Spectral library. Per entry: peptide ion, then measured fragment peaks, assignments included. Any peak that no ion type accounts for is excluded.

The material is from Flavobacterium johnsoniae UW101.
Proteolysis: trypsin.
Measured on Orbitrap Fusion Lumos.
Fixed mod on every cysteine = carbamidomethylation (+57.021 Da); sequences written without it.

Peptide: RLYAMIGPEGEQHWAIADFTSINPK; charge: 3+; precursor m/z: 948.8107
#1 159.092 = 11 immonium W
#2 226.155 = 13 y_2-H2O
#3 244.166 = 70 y_2
#4 258.124 = 4 int. WA
#5 284.124 = 5 int. GPE
#6 324.146 = 7 int. HW
#7 341.182 = 25 y_3-NH3
#8 358.209 = 35 y_3
#9 471.293 = 6 y_4
#10 504.293 = 5 b_4
#11 558.326 = 6 y_5
#12 618.309 = 5 b_5-NH3
#13 635.335 = 14 b_5
#14 659.374 = 8 y_6
#15 720.424 = 15 a_6
#16 732.859 = 5 b_13-H2O^2
#17 733.359 = 7 b_13-H2O^2 isotope
#18 741.863 = 46 b_13^2
#19 748.419 = 37 b_6
#20 805.438 = 27 b_7
#21 834.903 = 22 b_14^2
#22 870.421 = 57 b_15^2
#23 921.470 = 15 y_8
#24 926.963 = 22 b_16^2
#25 962.483 = 7 b_17^2
#26 962.985 = 9 b_17^2 isotope
#27 992.505 = 25 y_9
#28 1003.539 = 7 a_9
#29 1011.486 = 6 b_18-NH3^2
#30 1019.997 = 31 b_18^2
#31 1031.535 = 19 b_9
#32 1088.558 = 9 b_10
#33 1093.528 = 10 b_19^2
#34 1105.590 = 23 y_10
#35 1135.046 = 4 b_20-H2O^2
#36 1135.551 = 7 b_20-H2O^2 isotope
#37 1176.625 = 36 y_11
#38 1178.567 = 9 b_21-H2O^2
#39 1189.604 = 17 a_11
#40 1217.600 = 56 b_11
#41 1317.661 = 33 a_12
#42 1328.627 = 7 b_12-NH3
#43 1345.658 = 100 b_12
#44 1362.704 = 23 y_12
#45 1454.725 = 6 a_13
#46 1465.694 = 5 b_13-NH3
#47 1482.720 = 23 b_13
#48 1668.806 = 5 b_14
Assignment confidence: very high

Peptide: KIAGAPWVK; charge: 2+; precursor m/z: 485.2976
#1 101.107 = 11 a_1
#2 129.102 = 100 y_1-H2O
#3 130.086 = 10 y_1-NH3
#4 147.113 = 25 y_1
#5 246.182 = 12 y_2
#6 383.209 = 16 int. PWV
#7 441.283 = 14 b_5
#8 529.314 = 32 y_4
#9 728.409 = 88 y_7
#10 841.495 = 37 y_8
Assignment confidence: very high

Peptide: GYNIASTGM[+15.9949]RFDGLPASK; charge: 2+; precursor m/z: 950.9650
#1 169.097 = 10 int. PA
#2 193.097 = 16 a_2
#3 200.139 = 6 int. NI-CO
#4 216.134 = 14 y_2-H2O
#5 221.092 = 19 b_2
#6 228.135 = 4 int. NI
#7 234.145 = 33 y_2
#8 256.129 = 11 int. PAS
#9 299.171 = 3 int. NIA
#10 305.181 = 8 y_3
#11 307.140 = 3 a_3
#12 335.135 = 51 b_3
#13 384.225 = 9 y_4-H2O
#14 402.234 = 100 y_4
#15 420.224 = 7 a_4
#16 448.219 = 7 b_4
#17 491.263 = 4 a_5
#18 519.256 = 6 b_5
#19 572.340 = 12 y_6
#20 918.966 = 34 p-CH4SO^2
#21 1130.592 = 10 y_11-CH4SO
#22 1194.595 = 6 y_11
#23 1231.641 = 10 y_12-CH4SO
#24 1265.590 = 20 b_12-CH4SO
#25 1318.674 = 30 y_13-CH4SO
#26 1322.606 = 7 b_13-CH4SO
#27 1329.587 = 16 b_12
#28 1382.675 = 10 y_13
#29 1389.709 = 39 y_14-CH4SO
#30 1435.697 = 38 y_14-H2O
#31 1453.710 = 16 y_14
#32 1471.697 = 15 a_14
#33 1499.690 = 31 b_14
#34 1502.796 = 4 y_15-CH4SO
#35 1603.787 = 7 b_16-CH4SO
Assignment confidence: very high